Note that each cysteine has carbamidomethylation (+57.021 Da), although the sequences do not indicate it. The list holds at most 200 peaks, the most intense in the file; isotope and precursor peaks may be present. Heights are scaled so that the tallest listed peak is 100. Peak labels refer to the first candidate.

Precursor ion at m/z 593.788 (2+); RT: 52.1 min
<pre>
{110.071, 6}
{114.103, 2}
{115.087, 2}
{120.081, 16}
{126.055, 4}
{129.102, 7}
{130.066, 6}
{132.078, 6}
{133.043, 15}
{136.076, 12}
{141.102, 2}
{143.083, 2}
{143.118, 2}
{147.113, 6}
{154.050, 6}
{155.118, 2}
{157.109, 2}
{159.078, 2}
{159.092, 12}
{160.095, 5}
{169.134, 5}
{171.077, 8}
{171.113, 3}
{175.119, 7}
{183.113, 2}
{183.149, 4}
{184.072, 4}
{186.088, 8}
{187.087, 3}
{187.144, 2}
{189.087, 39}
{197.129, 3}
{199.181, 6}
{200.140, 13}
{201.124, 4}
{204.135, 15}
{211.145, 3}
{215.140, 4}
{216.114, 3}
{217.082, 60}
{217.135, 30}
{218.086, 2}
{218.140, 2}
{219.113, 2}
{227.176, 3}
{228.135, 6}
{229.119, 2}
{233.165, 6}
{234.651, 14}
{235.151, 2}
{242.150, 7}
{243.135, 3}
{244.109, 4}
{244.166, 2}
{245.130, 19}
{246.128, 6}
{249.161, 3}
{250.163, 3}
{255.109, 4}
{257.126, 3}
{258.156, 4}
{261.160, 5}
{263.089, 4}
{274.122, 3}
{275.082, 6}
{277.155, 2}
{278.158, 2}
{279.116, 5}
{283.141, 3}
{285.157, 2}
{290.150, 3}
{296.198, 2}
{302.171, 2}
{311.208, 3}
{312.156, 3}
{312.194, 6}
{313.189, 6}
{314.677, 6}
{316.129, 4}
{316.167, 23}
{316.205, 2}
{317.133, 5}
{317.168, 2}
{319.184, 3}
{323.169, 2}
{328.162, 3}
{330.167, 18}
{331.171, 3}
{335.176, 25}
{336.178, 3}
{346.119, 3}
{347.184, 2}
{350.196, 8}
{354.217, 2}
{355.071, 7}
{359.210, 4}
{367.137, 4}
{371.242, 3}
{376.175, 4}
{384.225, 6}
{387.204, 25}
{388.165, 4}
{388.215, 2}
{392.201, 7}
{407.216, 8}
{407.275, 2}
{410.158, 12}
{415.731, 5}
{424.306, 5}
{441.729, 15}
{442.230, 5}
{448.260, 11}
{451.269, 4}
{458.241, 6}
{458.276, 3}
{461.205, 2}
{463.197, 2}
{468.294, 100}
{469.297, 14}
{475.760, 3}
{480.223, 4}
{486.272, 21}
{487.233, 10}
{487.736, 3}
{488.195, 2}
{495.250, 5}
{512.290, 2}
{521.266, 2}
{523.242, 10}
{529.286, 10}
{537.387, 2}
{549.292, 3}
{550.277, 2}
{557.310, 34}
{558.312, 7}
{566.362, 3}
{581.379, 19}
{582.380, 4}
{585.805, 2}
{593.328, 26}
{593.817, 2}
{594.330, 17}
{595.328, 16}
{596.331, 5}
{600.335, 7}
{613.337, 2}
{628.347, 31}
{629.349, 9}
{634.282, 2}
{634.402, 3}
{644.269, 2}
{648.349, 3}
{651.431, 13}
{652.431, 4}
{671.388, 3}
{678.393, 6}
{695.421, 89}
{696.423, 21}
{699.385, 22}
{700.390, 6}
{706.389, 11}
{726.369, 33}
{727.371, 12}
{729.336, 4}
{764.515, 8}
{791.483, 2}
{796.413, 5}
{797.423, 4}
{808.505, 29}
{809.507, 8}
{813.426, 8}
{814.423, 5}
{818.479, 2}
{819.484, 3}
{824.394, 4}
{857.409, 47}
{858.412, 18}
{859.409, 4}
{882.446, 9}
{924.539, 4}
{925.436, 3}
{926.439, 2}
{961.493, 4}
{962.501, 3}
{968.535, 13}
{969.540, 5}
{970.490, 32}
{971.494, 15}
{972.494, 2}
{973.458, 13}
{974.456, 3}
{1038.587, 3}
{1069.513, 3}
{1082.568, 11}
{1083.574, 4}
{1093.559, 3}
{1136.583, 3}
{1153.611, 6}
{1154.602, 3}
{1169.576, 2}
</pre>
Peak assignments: y1 147.113, y2 204.135, y3 335.176, y4 448.260, y6 726.369, y7 857.409, y8 970.490, y9++ 550.277, b2 217.082, b3 330.167, b4 461.205, y1-H2O 129.102, b3-H2O 312.156, a2 189.087, a3 302.171, internal IMM 376.175, internal MFI 392.201, internal MMF 410.158, internal IMMF 523.242, immonium F 120.081, b2 isotope 218.086, b3 isotope 331.171, y3 isotope 336.178, y6 isotope 727.371, y7 isotope 858.412, y7 2nd isotope 859.409, y8 isotope 971.494, y8 2nd isotope 972.494
Plausible peptides: {"SEIMMFIMGK": "confident, 99%"}
Mods: none
Elemental formula: C52H87N11O14S3
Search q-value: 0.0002
Measured neutral mass: 1185.561 Da
Order not shown by the fragments: M5-F6

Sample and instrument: Organism(s): Homo sapiens. Experimental condition: strain: HEK-293T; material: cells; genotype: Flag-CDK4 overexpression; treatment: anti-Flag immunoprecipitation; time: 48 h after transfection; extract: Flag M2-agarose pull-down, SDS-PAGE. The digest was prepared with trypsin. Fragmentation: HCD; instrument: Orbitrap Fusion Lumos.